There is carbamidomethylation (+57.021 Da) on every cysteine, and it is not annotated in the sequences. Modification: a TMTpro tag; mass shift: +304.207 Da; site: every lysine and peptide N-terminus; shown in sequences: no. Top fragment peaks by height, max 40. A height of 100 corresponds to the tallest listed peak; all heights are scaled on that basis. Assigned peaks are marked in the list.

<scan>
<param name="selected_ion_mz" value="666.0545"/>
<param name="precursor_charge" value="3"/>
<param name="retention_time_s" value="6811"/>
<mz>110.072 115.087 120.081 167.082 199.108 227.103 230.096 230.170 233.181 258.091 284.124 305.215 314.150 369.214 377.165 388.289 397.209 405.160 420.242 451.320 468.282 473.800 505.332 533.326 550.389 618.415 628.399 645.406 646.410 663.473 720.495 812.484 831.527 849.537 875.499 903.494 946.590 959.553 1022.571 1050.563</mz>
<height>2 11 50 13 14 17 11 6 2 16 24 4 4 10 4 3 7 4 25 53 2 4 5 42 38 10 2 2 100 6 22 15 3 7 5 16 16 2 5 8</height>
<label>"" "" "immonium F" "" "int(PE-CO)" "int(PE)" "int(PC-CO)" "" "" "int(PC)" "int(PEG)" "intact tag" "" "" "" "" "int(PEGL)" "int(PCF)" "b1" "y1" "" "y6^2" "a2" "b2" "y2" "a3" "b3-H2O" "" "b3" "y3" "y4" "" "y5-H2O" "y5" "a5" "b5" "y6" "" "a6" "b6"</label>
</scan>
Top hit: DLLPCFPEGLVK
Estimated confidence: 0.99
Mods: only the fixed ones
Molecular formula: C80[13C]14H152N16[15N]4O24S
Calculated monoisotopic mass: 1995.1360 Da
Error: +2.8 ppm
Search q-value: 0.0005
Protein match: RRP12-like protein (RRP12, Q5JTH9)
Protein positions: 313-324
Residues whose order the peaks leave open: P4-C5

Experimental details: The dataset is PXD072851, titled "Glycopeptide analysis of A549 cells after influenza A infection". Sample conditions: organism: Homo sapiens; influenza A virus; strain: A549; material: cells; fraction: F14. The digesting enzyme was trypsin. Acquired with HCD fragmentation.